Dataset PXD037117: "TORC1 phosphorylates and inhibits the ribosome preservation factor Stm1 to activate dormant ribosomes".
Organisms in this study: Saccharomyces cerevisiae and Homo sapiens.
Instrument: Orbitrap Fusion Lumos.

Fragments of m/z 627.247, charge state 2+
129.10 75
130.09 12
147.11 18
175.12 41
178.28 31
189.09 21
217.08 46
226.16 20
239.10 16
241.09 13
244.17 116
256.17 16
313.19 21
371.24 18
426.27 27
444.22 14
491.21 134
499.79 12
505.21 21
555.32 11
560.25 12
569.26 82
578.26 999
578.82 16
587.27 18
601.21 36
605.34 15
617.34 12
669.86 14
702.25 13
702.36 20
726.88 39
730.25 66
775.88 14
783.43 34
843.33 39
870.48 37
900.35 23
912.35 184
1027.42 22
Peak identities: -
Peptide call: no peptide assigned
Observed mass: 1252.479 Da